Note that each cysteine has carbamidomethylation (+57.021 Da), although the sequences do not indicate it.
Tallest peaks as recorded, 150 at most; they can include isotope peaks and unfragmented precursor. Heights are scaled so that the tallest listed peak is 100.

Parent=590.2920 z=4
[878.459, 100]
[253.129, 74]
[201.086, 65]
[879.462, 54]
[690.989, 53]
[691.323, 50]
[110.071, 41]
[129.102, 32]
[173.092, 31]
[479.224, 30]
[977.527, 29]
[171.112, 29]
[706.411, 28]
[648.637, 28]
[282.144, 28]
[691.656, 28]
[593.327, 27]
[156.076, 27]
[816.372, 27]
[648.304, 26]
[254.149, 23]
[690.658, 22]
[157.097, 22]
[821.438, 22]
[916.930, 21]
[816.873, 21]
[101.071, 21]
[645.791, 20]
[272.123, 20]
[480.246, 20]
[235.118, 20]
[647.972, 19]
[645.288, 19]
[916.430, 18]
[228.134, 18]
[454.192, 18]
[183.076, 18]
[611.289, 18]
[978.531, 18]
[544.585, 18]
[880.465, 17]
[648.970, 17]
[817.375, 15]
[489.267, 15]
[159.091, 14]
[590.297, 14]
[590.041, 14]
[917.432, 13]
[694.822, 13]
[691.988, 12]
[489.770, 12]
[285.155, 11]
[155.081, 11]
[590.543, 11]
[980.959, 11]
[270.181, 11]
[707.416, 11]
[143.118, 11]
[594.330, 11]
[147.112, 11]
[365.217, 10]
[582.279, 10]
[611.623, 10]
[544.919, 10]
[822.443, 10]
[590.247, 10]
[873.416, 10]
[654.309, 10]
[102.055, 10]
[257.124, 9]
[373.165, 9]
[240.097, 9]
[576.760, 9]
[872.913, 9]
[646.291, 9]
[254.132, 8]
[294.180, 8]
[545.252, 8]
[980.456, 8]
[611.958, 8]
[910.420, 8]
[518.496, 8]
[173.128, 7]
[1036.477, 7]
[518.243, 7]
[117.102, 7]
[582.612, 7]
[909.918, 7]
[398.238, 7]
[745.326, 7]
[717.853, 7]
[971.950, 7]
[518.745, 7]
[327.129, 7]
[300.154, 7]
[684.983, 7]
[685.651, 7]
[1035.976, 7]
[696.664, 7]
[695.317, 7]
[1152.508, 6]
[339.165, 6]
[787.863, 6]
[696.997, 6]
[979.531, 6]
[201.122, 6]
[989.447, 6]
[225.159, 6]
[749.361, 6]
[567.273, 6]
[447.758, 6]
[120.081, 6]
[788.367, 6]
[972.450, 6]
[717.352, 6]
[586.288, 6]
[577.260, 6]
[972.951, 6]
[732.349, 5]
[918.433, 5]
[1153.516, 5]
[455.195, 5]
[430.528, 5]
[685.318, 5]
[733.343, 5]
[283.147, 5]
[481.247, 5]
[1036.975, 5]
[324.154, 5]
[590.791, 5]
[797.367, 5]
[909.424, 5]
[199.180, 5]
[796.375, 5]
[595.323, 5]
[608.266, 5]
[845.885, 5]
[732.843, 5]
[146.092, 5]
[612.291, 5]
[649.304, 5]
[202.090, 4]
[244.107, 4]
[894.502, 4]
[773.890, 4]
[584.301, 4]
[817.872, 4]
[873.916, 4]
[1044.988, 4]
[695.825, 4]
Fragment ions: 156.076 y1+, 253.129 y2+, 479.224 y4+, 608.266 y5+, 745.326 y6+, 373.165 y6++, 989.447 y8+, 1152.508 y9+, 576.760 y9++, 645.288 y10++, 430.528 y10+++, 694.822 y11++, 787.863 y12++, 816.372 y13++, 544.585 y13+++, 872.913 y14++, 582.279 y14+++, 916.430 y15++, 611.289 y15+++, 980.456 y16++, 696.664 y17+++, 171.112 b2+, 270.181 b3+, 398.238 b4+, 235.118 y2-H2O+, 971.950 y16-NH3++, 1035.976 y17-NH3++, 595.323 b6-H2O+, 143.118 a2+, 590.041 parent++++, 285.155 int(GVQ), 324.154 int(PEP), 545.252 int(HYMI), 101.071 immonium Q, 102.055 immonium E, 110.071 immonium H, 159.091 immonium W, 254.132 y2+ M+1, 544.919 y13+++ M+1, 577.260 y9++ M+1, 582.612 y14+++ M+1, 590.297 parent++++ M+1, 590.543 parent++++ M+2, 590.791 parent++++ M+3, 611.623 y15+++ M+1, 611.958 y15+++ M+2, 612.291 y15+++ M+3, 645.791 y10++ M+1, 646.291 y10++ M+2, 695.317 y11++ M+1, 695.825 y11++ M+2, 696.997 y17+++ M+1, 788.367 y12++ M+1, 816.873 y13++ M+1, 817.375 y13++ M+2, 817.872 y13++ M+3, 873.416 y14++ M+1, 873.916 y14++ M+2, 916.930 y15++ M+1, 917.432 y15++ M+2, 972.450 y16-NH3++ M+1, 972.951 y16-NH3++ M+2, 980.959 y16++ M+1, 1036.477 y17-NH3++ M+1, 1036.975 y17-NH3++ M+2, 1153.516 y9+ M+1
Match: LGVQQSLGWVHYMIHEPEPH isolated at M+1 - 90%
PTMs: none
Formula: C108H157N29O29S
Monoisotopic mass: 2356.1423 Da
Backbone bonds with an ion: 16 of 19
Protein match: Cyclin-dependent kinases regulatory subunit 2 (CKS2, P33552)
Position in protein: 46-65
Residues whose order the peaks leave open: L1-G2, M13-I14, P17-E18

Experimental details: Sample species: Homo sapiens. The sample: material: cells; strain: 143B.TK- and its rho0 derivative (mixed); method: SILAC labelling, Q Exactive; silac mix: rho0 cells versus parental 143B.TK- cells; fraction: pH 5. Note that fragmentation was by HCD.